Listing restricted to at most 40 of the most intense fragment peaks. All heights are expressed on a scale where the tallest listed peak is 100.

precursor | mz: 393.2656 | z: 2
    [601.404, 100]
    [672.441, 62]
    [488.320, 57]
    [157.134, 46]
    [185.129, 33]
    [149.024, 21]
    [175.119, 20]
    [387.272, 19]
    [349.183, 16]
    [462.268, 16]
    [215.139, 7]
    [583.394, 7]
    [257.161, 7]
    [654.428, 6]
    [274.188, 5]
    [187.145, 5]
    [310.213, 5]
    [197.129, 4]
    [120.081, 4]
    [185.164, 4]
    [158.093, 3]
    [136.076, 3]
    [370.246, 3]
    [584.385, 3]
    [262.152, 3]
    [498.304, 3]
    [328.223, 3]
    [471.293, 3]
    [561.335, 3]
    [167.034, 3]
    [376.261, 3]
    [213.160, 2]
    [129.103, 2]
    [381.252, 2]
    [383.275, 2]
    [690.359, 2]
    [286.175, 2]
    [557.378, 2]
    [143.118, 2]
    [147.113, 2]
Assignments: y1+ +R 175.119, y2+ +V 274.188, y3+ +L 387.272, y4+ +T 488.320, y5+ +L 601.404, y6+ +A 672.441, b2+ +LA 185.129, y1-NH3+ 158.093, y2-NH3+ 257.161, y3-NH3+ 370.246, y4-NH3+ 471.293, y5-H2O+ 583.394, y6-H2O+ 654.428, b4-H2O+ 381.252, a2+ 157.134, internal LV-CO 185.164, internal LT-CO 187.145, internal LT-H2O 197.129, internal LV 213.160, internal LT 215.139, internal ALT 286.175, internal LTL-H2O 310.213, internal LTL 328.223
Rank 1: LALTLVR
Probability: 0.99
Elemental formula: C36H68N10O9 | Calculated mass: 784.5171 Da | Mass error: -0.5 ppm | Matched intensity: 82% | Order not fixed by the main ion series: none

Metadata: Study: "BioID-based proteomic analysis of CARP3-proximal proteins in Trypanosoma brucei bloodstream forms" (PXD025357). This sample is of Trypanosoma brucei origin. Experimental condition: material: cells; time: bloodstream form. Peptides were produced with trypsin as the protease. These spectra were measured on Q Exactive. Fragments with a clear isotope pattern were recalculated as singly charged ions.